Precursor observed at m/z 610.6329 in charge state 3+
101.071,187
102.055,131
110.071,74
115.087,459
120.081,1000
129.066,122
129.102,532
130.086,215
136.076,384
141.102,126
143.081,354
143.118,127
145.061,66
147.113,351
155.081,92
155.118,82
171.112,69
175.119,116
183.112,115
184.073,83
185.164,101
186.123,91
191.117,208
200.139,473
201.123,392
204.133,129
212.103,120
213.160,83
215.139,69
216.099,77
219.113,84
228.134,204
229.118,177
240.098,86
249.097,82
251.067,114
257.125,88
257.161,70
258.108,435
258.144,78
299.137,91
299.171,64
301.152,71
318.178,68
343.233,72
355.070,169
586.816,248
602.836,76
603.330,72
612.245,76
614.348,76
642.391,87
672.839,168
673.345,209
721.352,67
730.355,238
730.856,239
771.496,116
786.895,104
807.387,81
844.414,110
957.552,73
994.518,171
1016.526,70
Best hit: AADLDGN[+0.9840]GVIDRDELQK, probability 90%
Modifications: deamidation on N7 | Molecular formula: C75H124N22O31 | Precursor error: -1.9 ppm | Backbone bonds with an ion: 7 of 16 | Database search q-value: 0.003 | Source protein: Uncharacterized protein (D9Q98_004367, A0A9D4TPI3) | Location: 93-109
Peak assignments:
101.071,187 immonium Q
102.055,131 immonium E
110.071,74 ?
115.087,459 a2
120.081,1000 ?
129.066,122 ?
129.102,532 y1-H2O
130.086,215 y1-NH3
136.076,384 ?
141.102,126 ?
143.081,354 b2
143.118,127 ?
145.061,66 ?
147.113,351 y1
155.081,92 ?
155.118,82 ?
171.112,69 ?
175.119,116 ?
183.112,115 ?
184.073,83 ?
185.164,101 ?
186.123,91 ?
191.117,208 ?
200.139,473 ?
201.123,392 ?
204.133,129 ?
212.103,120 ?
213.160,83 ?
215.139,69 ?
216.099,77 ?
219.113,84 ?
228.134,204 ?
229.118,177 ?
240.098,86 b3-H2O
249.097,82 ?
251.067,114 ?
257.125,88 ?
257.161,70 y2-H2O
258.108,435 b3
258.144,78 y2-NH3
299.137,91 ?
299.171,64 ?
301.152,71 ?
318.178,68 ?
343.233,72 ?
355.070,169 ?
586.816,248 y10++
602.836,76 ?
603.330,72 ?
612.245,76 ?
614.348,76 ?
642.391,87 ?
672.839,168 y12++
673.345,209 y12++ iso1
721.352,67 y13-H2O++
730.355,238 y13++
730.856,239 y13++ iso1
771.496,116 ?
786.895,104 y14++
807.387,81 ?
844.414,110 y15++
957.552,73 ?
994.518,171 ?
1016.526,70 y8

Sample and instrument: This sample is of Chlorella vulgaris origin. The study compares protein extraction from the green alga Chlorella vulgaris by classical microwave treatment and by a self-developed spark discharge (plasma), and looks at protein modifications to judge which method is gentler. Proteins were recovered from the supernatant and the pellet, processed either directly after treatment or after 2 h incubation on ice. Cleavage enzyme: trypsin. Precursors were fragmented using HCD; instrument: Q Exactive.